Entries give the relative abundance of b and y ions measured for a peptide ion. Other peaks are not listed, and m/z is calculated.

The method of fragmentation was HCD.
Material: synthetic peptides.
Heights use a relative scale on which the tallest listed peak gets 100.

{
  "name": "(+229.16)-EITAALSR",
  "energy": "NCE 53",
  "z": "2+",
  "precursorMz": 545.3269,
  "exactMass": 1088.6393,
  "moz": [731.441,715.419,644.382,618.357,573.345,517.309,472.297,446.272,375.235,359.213,262.151,175.119],
  "RelativeIntensity": [5,11,38,4,57,6,36,6,6,100,18,88],
  "ann": ["y7","b5","b4","y6","b3","y5","b2","y4","y3","b1","y2","y1"]
}

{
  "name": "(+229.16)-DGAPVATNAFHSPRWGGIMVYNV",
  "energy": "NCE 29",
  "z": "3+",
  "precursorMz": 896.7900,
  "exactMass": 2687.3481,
  "moz": [1515.753,1378.694,1291.662,1229.120,1173.610,1147.589,1098.055,1032.534,1026.542,975.992,955.505,852.428,841.462,825.931,758.380,740.414,699.354,669.377,655.838,473.256,395.193,345.197,232.129,118.086],
  "RelativeIntensity": [10,25,24,29,31,82,100,54,24,12,7,24,13,10,18,21,46,25,50,25,19,24,40,3],
  "ann": ["y13","y12","y11","b21^2+","b10","b20^2+","b19^2+","b18^2+","b9","b17^2+","b8","y8","b7","b14^2+","y13^2+","b6","b12^2+","b5","b11^2+","b3","y3","b1","y2","y1"]
}

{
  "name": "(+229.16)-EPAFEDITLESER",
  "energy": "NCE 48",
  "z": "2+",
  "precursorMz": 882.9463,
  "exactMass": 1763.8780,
  "moz": [1406.680,1309.627,1238.590,1091.521,1031.525,962.479,918.441,847.452,803.414,734.368,674.371,655.317,633.320,527.303,520.236,456.266,391.194,359.213,304.162,175.119],
  "RelativeIntensity": [4,1,2,2,2,4,35,21,10,7,17,2,8,36,8,21,44,100,12,94],
  "ann": ["y12","y11","y10","y9","b7","y8","b6","y7","b5","y6","b4","y11^2+","y5","b3","y4","b2","y3","b1","y2","y1"]
}

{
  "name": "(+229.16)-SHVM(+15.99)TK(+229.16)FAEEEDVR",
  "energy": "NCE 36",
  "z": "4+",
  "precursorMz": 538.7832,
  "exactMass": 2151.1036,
  "moz": [994.448,847.379,817.934,801.413,800.398,776.342,753.413,726.880,700.365,688.892,676.356,653.373,647.299,626.982,579.839,553.330,545.625,502.611,459.597,454.261,435.918,401.210,389.214,386.895,350.686,317.202,277.168,274.187,227.634,175.119],
  "RelativeIntensity": [12,14,2,5,5,15,2,13,1,2,9,2,11,5,4,10,2,4,7,80,12,2,5,19,13,10,15,100,16,17],
  "ann": ["y8","y7","b10^2+","b5","y11^2+","y6","b9^2+","y10^2+","b4","b8^2+","y9^2+","b7^2+","y5","b12^3+","b6^2+","b3","b10^3+","b9^3+","b8^3+","b2","b7^3+","b5^2+","y3","b6^3+","b4^2+","b1","b3^2+","y2","b2^2+","y1"]
}

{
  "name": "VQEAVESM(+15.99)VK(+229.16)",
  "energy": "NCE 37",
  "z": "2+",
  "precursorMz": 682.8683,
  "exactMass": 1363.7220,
  "moz": [1137.602,1008.560,937.523,838.454,709.412,622.380,475.344,428.214,376.276,357.177,228.134],
  "RelativeIntensity": [15,21,16,51,45,17,53,38,93,57,100],
  "ann": ["y8","y7","y6","y5","y4","y3","y2","b4","y1","b3","b2"]
}

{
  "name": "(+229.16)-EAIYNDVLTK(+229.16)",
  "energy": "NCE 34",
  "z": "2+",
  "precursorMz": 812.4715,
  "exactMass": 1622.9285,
  "moz": [1265.730,1248.667,1194.693,1147.620,1081.609,1034.536,935.467,918.546,820.440,706.397,689.476,590.407,543.334,477.323,430.250,376.276,359.213],
  "RelativeIntensity": [26,12,19,23,53,35,86,34,23,36,75,54,98,67,100,60,77],
  "ann": ["y9","b9","y8","b8","y7","b7","b6","y6","b5","b4","y4","y3","b3","y2","b2","y1","b1"]
}

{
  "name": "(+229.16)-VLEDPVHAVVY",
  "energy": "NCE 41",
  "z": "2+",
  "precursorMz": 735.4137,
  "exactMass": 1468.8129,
  "moz": [882.513,784.435,783.445,686.392,571.365,545.808,510.290,442.323,392.721,329.239,281.150,182.081],
  "RelativeIntensity": [79,10,27,100,17,5,19,13,2,17,1,1],
  "ann": ["b6","y7","b5","b4","b3","b8^2+","b7^2+","b2","y7^2+","b1","y2","y1"]
}

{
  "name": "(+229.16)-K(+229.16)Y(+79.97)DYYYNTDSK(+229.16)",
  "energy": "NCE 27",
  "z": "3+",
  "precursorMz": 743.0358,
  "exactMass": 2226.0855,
  "moz": [1434.675,1282.615,1271.611,1119.552,1108.548,956.489,945.485,926.416,882.900,825.386,793.425,774.862,717.841,679.382,636.309,578.335,554.778,478.748,473.246,463.308,415.733,397.216,376.276,294.218],
  "RelativeIntensity": [2,17,1,3,2,14,2,2,32,8,25,37,51,23,43,17,14,3,100,38,2,2,5,1],
  "ann": ["b6","y8","b5","y7","b4","y6","b3","b10^2+","b9^2+","b8^2+","y5","b7^2+","b6^2+","y4","b5^2+","y3","b4^2+","y6^2+","b3^2+","y2","b2^2+","y5^2+","y1","b1^2+"]
}

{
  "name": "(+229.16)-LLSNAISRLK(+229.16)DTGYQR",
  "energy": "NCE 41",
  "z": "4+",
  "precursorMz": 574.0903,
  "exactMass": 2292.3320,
  "moz": [976.050,928.567,919.508,875.992,818.970,783.452,739.337,728.450,726.910,707.081,683.394,664.395,657.413,651.036,624.310,613.341,610.040,605.343,591.033,584.330,557.350,548.801,546.316,543.370,542.837,523.262,484.942,466.241,456.338,343.254,303.178,175.119],
  "RelativeIntensity": [18,4,24,10,8,10,12,48,6,26,6,18,68,20,100,8,20,22,4,4,68,12,10,30,8,14,4,4,36,50,6,72],
  "ann": ["y15^2+","b7","y14^2+","y13^2+","y12^2+","y11^2+","y6","b5","y10^2+","b15^3+","y9^2+","b14^3+","b4","y15^3+","y5","y14^3+","b13^3+","y8^2+","b12^3+","y13^3+","b11^3+","y7^2+","y12^3+","b3","b8^2+","y4","y10^3+","y3","b2","b1","y2","y1"]
}

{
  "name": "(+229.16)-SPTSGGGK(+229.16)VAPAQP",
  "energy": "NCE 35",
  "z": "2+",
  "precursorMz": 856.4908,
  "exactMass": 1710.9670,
  "moz": [1468.852,1395.779,1300.763,1229.725,1197.679,1130.657,1110.647,996.604,939.582,798.959,773.399,734.930,716.378,699.411,698.393,659.356,650.885,615.366,602.335,565.832,515.303,483.256,412.219,317.202,315.166,244.129,116.071],
  "RelativeIntensity": [1,7,13,9,2,8,2,1,1,100,2,49,2,8,2,3,89,38,4,21,4,4,13,43,2,3,2],
  "ann": ["b12","y13","b10","b9","y11","b8","y10","y8","y7","b13^2+","b7","b12^2+","b6","b11^2+","y13^2+","b5","b10^2+","b9^2+","b4","b8^2+","b3","y5","y4","b1","y3","y2","y1"]
}

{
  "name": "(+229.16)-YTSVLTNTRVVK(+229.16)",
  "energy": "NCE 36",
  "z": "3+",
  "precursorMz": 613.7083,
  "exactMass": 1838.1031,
  "moz": [1159.736,1109.604,1046.652,1008.556,894.513,793.466,732.425,723.946,682.890,680.382,673.422,633.356,629.906,580.372,574.413,523.830,494.281,475.344,416.284,393.234,376.276,365.760],
  "RelativeIntensity": [8,8,8,15,27,54,19,85,12,77,35,31,12,12,65,15,15,69,12,38,100,4],
  "ann": ["y8","b8","y7","b7","b6","b5","b11^2+","y11^2+","b10^2+","b4","y10^2+","b9^2+","y9^2+","y8^2+","y3","y7^2+","b2","y2","y5^2+","b1","y1","y4^2+"]
}

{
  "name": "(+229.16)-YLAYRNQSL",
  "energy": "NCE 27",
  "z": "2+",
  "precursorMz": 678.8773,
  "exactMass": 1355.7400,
  "moz": [964.521,896.519,851.437,780.400,740.418,617.337,613.330,577.355,569.814,506.318,505.785,461.235,448.763,393.234,347.193,219.134,132.102],
  "RelativeIntensity": [34,5,28,14,22,8,72,49,49,54,44,5,42,100,5,26,5],
  "ann": ["y8","b5","y7","y6","b4","y5","b8^2+","b3","b7^2+","b2","b6^2+","y4","b5^2+","b1","y3","y2","y1"]
}

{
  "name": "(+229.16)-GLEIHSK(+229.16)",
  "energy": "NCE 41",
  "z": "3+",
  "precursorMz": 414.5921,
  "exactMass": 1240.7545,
  "moz": [642.402,600.367,529.318,463.308,400.276,376.276,300.687,287.192],
  "RelativeIntensity": [9,7,100,65,47,18,6,27],
  "ann": ["b4","y3","b3","y2","b2","y1","y3^2+","b1"]
}

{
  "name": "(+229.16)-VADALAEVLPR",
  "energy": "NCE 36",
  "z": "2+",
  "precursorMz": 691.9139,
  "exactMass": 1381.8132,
  "moz": [1208.709,1111.656,1054.589,998.572,983.552,899.504,868.525,797.488,770.461,699.424,684.404,613.367,586.340,515.303,484.324,400.276,385.256,329.239,272.172,175.119],
  "RelativeIntensity": [5,16,51,37,19,69,82,11,33,39,19,8,26,100,60,23,12,70,40,17],
  "ann": ["b10","b9","y10","b8","y9","b7","y8","y7","b6","b5","y6","y5","b4","b3","y4","b2","y3","b1","y2","y1"]
}